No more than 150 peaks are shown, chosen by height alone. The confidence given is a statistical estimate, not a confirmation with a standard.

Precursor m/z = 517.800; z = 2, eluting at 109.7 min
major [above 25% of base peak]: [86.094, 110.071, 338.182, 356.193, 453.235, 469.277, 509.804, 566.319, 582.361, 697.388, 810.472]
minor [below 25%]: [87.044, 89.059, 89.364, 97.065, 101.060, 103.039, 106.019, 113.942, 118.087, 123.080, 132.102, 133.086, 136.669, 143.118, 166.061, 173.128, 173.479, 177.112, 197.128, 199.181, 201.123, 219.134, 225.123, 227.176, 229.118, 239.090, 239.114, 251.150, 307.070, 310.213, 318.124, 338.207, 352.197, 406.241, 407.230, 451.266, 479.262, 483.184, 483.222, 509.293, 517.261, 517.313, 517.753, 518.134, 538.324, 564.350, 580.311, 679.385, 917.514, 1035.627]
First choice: (pyro)-QLDIIIHSL
Estimated confidence: 65%
Also possible: (pyro)-QLIDIIHSL [35%]
The peaks leave doubt about the order of one residue pair.
Interpreted peaks, assuming the first: 132.102 (y1), 219.134 (y2), 356.193 (y3), 469.277 (y4), 582.361 (y5), 810.472 (y7), 225.123 (b2), 453.235 (b4), 566.319 (b5), 201.123 (y2-H2O), 338.182 (y3-H2O), 451.266 (y4-H2O), 564.350 (y5-H2O), 197.128 (a2), 538.324 (a5), 199.181 (int(II-CO)), 227.176 (int(II)), 229.118 (int(LD)), 251.150 (int(IH)), 110.071 (imm(H))

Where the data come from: Sample origin: Homo sapiens. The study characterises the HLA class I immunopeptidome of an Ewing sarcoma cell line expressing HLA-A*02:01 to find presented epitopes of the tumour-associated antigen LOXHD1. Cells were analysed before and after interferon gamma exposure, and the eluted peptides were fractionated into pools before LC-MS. Sample details: run type: fraction series; strain: SK-N-MC expressing HLA-A*02:01; material: cells; health: Ewing sarcoma; treatment: untreated; extract: HLA class I peptides (bb7.2 immunoprecipitation); fraction: 8. Digestion enzyme: none used. MS used: Orbitrap Fusion.